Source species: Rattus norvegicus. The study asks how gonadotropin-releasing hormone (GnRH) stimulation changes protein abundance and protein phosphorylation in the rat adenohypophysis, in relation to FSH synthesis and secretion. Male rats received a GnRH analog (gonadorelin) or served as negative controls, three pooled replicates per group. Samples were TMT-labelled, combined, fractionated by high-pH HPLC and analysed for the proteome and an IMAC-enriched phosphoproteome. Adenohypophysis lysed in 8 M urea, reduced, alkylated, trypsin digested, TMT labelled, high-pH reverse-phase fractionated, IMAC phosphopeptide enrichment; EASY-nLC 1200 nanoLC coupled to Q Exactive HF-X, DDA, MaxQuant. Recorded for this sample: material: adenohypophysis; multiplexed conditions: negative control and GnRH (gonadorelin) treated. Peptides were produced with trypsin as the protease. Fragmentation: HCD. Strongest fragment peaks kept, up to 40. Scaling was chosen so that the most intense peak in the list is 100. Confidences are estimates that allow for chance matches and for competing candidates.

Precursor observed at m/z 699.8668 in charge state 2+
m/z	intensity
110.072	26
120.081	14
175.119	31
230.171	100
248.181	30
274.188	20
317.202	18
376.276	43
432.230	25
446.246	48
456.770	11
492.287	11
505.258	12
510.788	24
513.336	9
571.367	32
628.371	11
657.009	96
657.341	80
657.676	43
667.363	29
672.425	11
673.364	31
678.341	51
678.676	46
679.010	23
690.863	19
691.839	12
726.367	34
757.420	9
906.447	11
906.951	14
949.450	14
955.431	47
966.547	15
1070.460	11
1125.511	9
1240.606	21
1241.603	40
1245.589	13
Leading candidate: [+229.1629]-SFFDC[+57.0215]HK[+229.1629]
Estimated probability: 99%
Mods: a TMT 6/10/11-plex tag on the N-terminus, carbamidomethylation on C5 and a TMT 6/10/11-plex tag on K7
Formula: C58[13C]8H97N13[15N]2O16S
Monoisotopic mass: 1397.7168 Da
Error: +1.6 ppm
Bonds covered: 4 of 6
From protein: Retinoid-inducible serine carboxypeptidase (Scpep1, Q920A6)
Position in protein: 148-154
Species: Rattus norvegicus
Assignments:
110.072 → immonium H
120.081 → immonium F
230.171 → whole tag
317.202 → b1
376.276 → y1
513.336 → y2
673.364 → y3
690.863 → p-18(2+)
726.367 → b4